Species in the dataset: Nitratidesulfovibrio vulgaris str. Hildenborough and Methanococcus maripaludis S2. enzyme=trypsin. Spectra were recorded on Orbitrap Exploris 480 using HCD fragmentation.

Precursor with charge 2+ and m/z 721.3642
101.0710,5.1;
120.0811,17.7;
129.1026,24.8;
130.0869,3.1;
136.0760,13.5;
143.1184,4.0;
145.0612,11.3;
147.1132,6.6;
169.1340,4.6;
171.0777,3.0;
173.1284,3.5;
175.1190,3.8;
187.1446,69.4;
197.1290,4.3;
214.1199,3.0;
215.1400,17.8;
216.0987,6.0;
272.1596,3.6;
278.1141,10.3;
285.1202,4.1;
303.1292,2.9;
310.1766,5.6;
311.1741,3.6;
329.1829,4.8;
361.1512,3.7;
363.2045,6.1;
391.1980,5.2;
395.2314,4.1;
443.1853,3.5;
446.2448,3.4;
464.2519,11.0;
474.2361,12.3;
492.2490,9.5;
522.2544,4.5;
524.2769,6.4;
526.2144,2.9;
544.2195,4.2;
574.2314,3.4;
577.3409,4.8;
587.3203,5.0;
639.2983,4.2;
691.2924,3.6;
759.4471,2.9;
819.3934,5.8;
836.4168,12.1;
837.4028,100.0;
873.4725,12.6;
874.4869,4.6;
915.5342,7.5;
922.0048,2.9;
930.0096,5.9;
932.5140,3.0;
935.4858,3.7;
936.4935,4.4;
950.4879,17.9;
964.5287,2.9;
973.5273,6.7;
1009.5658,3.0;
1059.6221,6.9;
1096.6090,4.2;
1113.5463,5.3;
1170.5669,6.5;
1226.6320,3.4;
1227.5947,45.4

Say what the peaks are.
m/z 147.1132: y(1) +K
m/z 395.2314: y(3) +TF
m/z 524.2769: y(4) +E
m/z 639.2983: y(5) +N[Deamidated]
m/z 837.4028: y(7) +PT
m/z 950.4879: y(8) +I
m/z 1113.5463: y(9) +Y
m/z 1170.5669: y(10) +G
m/z 1227.5947: y(11) +G
m/z 215.1400: b(2) +TL
m/z 272.1596: b(3) +G
m/z 329.1829: b(4) +G
m/z 492.2490: b(5) +Y
m/z 129.1026: y(1)-H2O
m/z 130.0869: y(1)-NH3
m/z 819.3934: y(7)-H2O
m/z 197.1290: b(2)-H2O
m/z 311.1741: b(4)-H2O
m/z 474.2361: b(5)-H2O
m/z 587.3203: b(6)-H2O
m/z 187.1446: a(2)
m/z 464.2519: a(5)
m/z 278.1141: internal-GGY
m/z 391.1980: internal-LGGY
m/z 691.2924: internal-PTN[Deamidated]ETF
m/z 120.0811: Imm-F
m/z 136.0760: Imm-Y

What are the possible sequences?
TLGGYIPTN[Deamidated]ETFK, probability 99%

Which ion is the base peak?
Ion: y(7). m/z: 837.4028. Corresponds to the last 7 residues (PTNETFK), charge 1+.